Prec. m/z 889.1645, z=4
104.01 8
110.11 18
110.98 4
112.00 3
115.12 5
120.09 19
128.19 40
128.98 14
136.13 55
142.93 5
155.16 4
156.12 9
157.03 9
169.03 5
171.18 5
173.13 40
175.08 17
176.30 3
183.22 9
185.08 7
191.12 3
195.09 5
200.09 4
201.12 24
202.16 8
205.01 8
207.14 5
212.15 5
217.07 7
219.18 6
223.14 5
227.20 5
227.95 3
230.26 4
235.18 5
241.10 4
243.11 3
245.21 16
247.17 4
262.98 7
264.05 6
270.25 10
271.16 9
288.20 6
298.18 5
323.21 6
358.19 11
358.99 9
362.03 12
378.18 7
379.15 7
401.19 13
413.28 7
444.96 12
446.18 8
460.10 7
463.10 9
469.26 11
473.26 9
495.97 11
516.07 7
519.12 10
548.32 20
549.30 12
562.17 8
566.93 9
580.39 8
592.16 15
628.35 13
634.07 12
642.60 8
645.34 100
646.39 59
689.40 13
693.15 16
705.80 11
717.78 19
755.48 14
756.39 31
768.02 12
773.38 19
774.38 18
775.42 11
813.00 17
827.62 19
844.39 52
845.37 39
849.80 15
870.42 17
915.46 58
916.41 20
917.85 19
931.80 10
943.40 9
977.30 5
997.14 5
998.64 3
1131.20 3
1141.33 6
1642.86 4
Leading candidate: VTM(ox)DDFLTAHHEM(ox)GHIQYDMAYAAQPFLLR
Confidence: weak
Not ruled out: VTMDDFLTAHHEM(ox)GHIQYDM(ox)AYAAQPFLLR - very weak; VTM(ox)DDFLTAHHEMGHIQYDM(ox)AYAAQPFLLR - very weak
The doubt is over which residue is modified.
Fragment annotation (best match): immonium M 104.01, immonium H 110.11, immonium F 120.09, immonium Y 136.13, a2 173.13, y1 175.08, b2 or y3^2 201.12, y2 288.20, y5^2 323.21, y3 401.19, b4 463.10, y4 548.32, y5-NH3 628.35, y5 645.34, y6-H2O 755.48, y6-NH3 756.39, y6 773.38, y7 844.39, y8 915.46, y8 M+1 916.41, b17^2 998.64

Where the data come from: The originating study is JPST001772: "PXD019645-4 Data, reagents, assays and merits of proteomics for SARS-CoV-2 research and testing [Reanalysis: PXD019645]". Protein cleavage by trypsin. Instrument used: Orbitrap Fusion Lumos. The fragment scans are low resolution (about ±0.5 m/z).